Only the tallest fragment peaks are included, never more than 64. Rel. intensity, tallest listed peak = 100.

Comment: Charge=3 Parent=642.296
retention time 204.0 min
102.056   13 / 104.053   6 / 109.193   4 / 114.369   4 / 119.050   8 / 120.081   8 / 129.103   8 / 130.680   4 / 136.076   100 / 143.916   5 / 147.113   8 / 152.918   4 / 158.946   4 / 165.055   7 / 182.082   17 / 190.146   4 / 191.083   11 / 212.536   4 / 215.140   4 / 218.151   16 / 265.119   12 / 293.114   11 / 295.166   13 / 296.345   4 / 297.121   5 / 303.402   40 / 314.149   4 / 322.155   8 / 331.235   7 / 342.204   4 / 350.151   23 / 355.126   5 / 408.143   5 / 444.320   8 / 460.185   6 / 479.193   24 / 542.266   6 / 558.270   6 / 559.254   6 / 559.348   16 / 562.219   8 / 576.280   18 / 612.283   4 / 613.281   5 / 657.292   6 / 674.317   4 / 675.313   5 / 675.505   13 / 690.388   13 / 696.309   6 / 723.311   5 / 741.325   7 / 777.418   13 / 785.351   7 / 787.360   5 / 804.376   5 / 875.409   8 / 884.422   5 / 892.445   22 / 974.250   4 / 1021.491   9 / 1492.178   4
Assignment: YWEYVYEDSMDLIAK - 99%
Elemental formula: C90H125N17O28S
Bond coverage: 12 of 14
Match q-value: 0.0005
Precursor neutral mass: 1923.866 Da
Order not fixed by the main ion series: Y1-W2, Y4-V5
Assigned peaks: 102.056 imm. E; 104.053 imm. M; 129.103 y1-H2O; 136.076 imm. Y; 147.113 y1; 218.151 y2; 265.119 int. EY-CO; 293.114 int. EY; 322.155 a2; 331.235 y3; 342.204 int. DLI; 350.151 b2; 408.143 int. YED; 444.320 y4; 479.193 b3; 559.348 y5; 690.388 y6; 723.311 b5-H2O; 741.325 b5; 777.418 y7; 892.445 y8; 1021.491 y9

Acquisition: Organism of origin: Drosophila melanogaster. Enzyme: trypsin. Frag. method: HCD.